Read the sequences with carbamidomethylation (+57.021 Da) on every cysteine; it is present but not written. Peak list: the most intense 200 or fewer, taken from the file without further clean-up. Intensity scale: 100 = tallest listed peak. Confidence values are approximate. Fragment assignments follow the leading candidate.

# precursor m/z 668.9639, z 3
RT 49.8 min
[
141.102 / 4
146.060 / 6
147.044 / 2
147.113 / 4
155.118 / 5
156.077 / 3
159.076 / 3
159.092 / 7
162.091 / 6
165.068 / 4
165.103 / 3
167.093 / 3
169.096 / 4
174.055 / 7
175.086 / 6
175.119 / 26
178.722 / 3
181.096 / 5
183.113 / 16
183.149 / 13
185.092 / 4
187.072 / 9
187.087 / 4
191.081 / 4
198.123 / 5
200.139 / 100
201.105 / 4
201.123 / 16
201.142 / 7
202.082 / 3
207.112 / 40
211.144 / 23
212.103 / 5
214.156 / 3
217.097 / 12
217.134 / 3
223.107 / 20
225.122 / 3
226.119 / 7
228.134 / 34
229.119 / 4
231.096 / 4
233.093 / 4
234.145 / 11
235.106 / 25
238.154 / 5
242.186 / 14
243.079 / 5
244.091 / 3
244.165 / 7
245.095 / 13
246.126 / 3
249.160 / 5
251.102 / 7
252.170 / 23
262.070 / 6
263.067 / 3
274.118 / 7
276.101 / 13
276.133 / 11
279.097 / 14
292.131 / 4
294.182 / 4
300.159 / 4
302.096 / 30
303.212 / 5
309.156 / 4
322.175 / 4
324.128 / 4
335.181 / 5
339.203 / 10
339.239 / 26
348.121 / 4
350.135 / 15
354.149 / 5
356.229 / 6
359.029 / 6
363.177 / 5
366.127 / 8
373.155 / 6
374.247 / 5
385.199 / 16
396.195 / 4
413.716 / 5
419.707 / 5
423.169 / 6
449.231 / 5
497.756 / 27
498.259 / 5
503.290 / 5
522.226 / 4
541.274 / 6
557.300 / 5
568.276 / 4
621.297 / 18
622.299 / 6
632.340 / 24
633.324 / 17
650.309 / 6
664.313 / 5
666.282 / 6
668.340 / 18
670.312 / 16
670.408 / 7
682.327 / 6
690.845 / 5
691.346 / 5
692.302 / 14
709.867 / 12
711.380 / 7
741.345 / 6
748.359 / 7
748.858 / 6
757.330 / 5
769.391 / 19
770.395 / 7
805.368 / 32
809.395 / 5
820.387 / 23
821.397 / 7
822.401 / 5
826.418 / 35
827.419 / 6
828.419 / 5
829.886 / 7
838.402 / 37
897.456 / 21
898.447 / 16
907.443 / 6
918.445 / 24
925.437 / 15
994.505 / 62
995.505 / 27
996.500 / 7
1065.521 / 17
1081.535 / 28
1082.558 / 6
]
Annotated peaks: y1 at 175.119, y2 at 303.212, y3 at 374.247, y4 at 503.290, y5 at 632.340, y6 at 769.391, y6^2 at 385.199, y7 at 826.418, y7^2 at 413.716, y8 at 897.456, y8^2 at 449.231, y9 at 994.505, y9^2 at 497.756, y10 at 1081.535, y10^2 at 541.274, y13^2 at 690.845, y14^2 at 748.359, y15^2 at 829.886, y7-17 at 809.395, y13-17^2 at 682.327, int PAG at 226.119, int DAD at 302.096, int GHE at 324.128, int YDA at 350.135, int PAGH at 363.177, immonium W at 159.092, y9^2+i at 498.259, y13^2+i at 691.346, y14^2+i at 748.858, y6+i at 770.395, y7+i at 827.419, y7+2i at 828.419, y9+i at 995.505, y9+2i at 996.500
Rank 1: CWYDADLSPAGHEEAKR
Probability: 99%
Runners-up: -
Modifications: only the fixed ones
Error: -4.8 ppm
Matched intensity: 30%
Cleavages seen: 13 of 16
From protein: Probable phosphoglycerate mutase 4 (PGAM4, Q8N0Y7)
Location: 24-40
Termini: one end was not made by the enzyme
Residues whose order the peaks leave open: C1-W2, A5-L7

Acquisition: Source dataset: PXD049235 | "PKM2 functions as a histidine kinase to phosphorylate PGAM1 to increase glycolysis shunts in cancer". The sample analysed here came from Homo sapiens. Sample details: strain: A549; material: cells; extract: PGAM1 immunoprecipitate, in-gel digest. Peptides were generated by digestion with trypsin. Recorded with HCD fragmentation (instrument: Q Exactive HF).